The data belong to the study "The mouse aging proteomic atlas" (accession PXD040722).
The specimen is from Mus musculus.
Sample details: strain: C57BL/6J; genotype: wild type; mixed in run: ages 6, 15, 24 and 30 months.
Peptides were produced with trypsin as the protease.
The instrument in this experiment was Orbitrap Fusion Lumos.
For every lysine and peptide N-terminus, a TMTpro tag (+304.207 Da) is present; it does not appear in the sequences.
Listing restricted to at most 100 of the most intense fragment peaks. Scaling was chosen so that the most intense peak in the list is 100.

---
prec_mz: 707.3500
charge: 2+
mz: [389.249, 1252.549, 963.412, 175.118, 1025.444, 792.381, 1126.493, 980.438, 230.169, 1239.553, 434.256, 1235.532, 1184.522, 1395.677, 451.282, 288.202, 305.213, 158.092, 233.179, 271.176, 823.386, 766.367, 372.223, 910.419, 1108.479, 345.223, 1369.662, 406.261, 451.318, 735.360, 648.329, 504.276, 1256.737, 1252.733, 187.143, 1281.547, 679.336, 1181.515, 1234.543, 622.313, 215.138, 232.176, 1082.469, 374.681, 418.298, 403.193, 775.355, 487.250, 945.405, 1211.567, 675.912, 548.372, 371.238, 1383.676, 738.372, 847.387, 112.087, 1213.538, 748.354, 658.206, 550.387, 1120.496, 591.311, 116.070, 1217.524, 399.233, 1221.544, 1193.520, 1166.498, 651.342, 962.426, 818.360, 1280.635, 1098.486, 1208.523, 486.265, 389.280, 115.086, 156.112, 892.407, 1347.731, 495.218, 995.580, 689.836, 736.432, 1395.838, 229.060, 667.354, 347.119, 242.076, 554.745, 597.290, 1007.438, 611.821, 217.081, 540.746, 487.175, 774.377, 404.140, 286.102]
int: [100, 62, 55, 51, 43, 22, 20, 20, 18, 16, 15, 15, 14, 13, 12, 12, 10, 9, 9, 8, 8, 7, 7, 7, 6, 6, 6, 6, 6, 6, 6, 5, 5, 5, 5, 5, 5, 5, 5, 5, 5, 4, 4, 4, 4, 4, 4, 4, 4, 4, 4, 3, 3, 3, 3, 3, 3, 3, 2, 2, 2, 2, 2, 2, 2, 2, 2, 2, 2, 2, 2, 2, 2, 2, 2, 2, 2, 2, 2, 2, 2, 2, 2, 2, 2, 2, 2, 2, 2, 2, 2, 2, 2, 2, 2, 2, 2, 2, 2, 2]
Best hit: DW[Oxidation]GSGSDTLR - fair, 75%
Labelled peaks:
ion	m/z
y1	175.118
y2	288.202
y3	389.249
y4	504.276
y5	591.311
y6	648.329
y7	735.360
y8	792.381
b2	622.313
b3	679.336
b4	766.367
b5	823.386
b6	910.419
b7	1025.444
b8	1126.493
y1-NH3	158.092
y2-NH3	271.176
y3-H2O	371.238
y3-NH3	372.223
y4-H2O	486.265
y4-NH3	487.250
y8-H2O	774.377
y8-NH3	775.355
b4-H2O	748.354
b6-H2O	892.407
b7-H2O	1007.438
b8-H2O	1108.479
a3	651.342
a4	738.372
internal TL-CO	187.143
internal TL	215.138
internal DT	217.081
internal SGSD	347.119
R-NH3 immonium	112.087
tag ion	305.213